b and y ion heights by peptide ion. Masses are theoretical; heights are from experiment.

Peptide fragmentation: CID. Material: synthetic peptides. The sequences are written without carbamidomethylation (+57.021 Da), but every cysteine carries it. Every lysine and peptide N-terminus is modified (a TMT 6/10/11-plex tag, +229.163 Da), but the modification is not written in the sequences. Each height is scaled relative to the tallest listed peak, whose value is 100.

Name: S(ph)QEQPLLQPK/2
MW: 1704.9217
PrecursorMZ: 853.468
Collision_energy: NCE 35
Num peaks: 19
376.276 11 y1
397.169 5 b1
473.328 100 y2
525.227 1 b2
601.387 22 y3
654.270 23 b3
655.388 4 y9++
714.471 13 y4
782.328 56 b4
827.555 2 y5
879.381 1 b5
924.608 77 y6
992.465 10 b6
1052.667 14 y7
1105.549 26 b7
1181.709 6 y8
1233.608 50 b8
1309.768 9 y9
1330.661 1 b9

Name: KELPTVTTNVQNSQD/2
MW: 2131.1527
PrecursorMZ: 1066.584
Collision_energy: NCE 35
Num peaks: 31
463.178 2 y4
587.428 17 b1
591.237 11 y5
614.389 8 b7++
664.913 8 b8++
690.305 7 y6
716.471 53 b2
721.935 56 b9++
771.469 68 b10++
804.348 5 y7
829.555 88 b3
835.498 84 b11++
892.520 96 b12++
905.396 12 y8
926.608 18 b4
936.036 45 b13++
1000.065 100 b14++
1006.444 17 y9
1027.655 28 b5
1105.512 3 y10
1126.724 84 b6
1227.771 36 b7
1303.612 34 y12
1328.819 24 b8
1416.697 9 y13
1442.862 33 b9
1541.930 65 b10
1545.739 2 y14
1669.989 19 b11
1784.032 2 b12
1871.064 1 b13

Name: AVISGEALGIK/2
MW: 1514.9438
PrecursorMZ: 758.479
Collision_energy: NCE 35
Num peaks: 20
301.207 43 b1
376.276 60 y1
400.276 71 b2
489.360 17 y2
513.360 59 b3
546.381 76 y3
600.392 34 b4
657.413 14 b5
659.465 37 y4
730.502 53 y5
786.456 53 b6
857.493 54 b7
859.545 12 y6
916.567 48 y7
970.577 54 b8
1003.599 100 y8
1027.599 38 b9
1116.683 69 y9
1140.683 36 b10
1215.751 32 y10

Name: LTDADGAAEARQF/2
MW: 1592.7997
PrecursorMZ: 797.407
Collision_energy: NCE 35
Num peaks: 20
343.254 9 b1
444.302 5 b2
450.246 1 y3
521.283 34 y4
559.329 59 b3
630.366 6 b4
650.326 17 y5
714.868 6 b12++
721.363 3 y6
745.393 81 b5
802.414 5 b6
849.421 100 y8
873.452 11 b7
944.489 11 b8
964.448 6 y9
1035.485 51 y10
1073.531 33 b9
1144.568 5 b10
1150.512 5 y11
1251.560 12 y12

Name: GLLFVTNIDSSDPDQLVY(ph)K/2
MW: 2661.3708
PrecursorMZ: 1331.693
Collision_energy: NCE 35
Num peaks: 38
376.276 3 y1
400.276 2 b2
513.360 10 b3
619.305 9 y2
660.428 11 b4
687.331 2 y9++
718.374 6 y3
730.847 2 y10++
759.497 14 b5
788.361 2 y11++
831.458 4 y4
844.903 2 y12++
860.544 13 b6
952.448 4 y14++
959.516 4 y5
974.587 13 b7
1001.982 3 y15++
1074.543 9 y6
1075.516 5 y16++
1087.671 19 b8
1132.058 5 y17++
1171.596 100 y7
1188.600 17 y18++
1202.698 54 b9
1286.623 37 y8
1289.730 37 b10
1373.655 10 y9
1376.762 12 b11
1460.687 32 y10
1491.789 83 b12
1575.714 12 y11
1588.842 6 b13
1688.798 7 y12
1703.869 15 b14
1802.841 3 y13
1831.927 7 b15
1903.889 7 y14
1945.012 3 b16

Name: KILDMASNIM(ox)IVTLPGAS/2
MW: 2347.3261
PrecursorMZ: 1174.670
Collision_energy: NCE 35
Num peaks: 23
444.245 2 y5
722.934 21 b9++
757.445 2 y8
796.451 60 b10++
813.596 2 b3
852.993 74 b11++
902.527 100 b12++
904.481 2 y9
928.623 14 b4
953.051 60 b13++
1009.593 26 b14++
1059.664 5 b5
1086.630 5 b16++
1122.149 14 b17++
1130.701 7 b6
1131.608 7 y11
1217.733 2 b7
1331.776 5 b8
1444.860 10 b9
1591.895 2 b10
1704.979 5 b11
1804.048 7 b12
1905.095 2 b13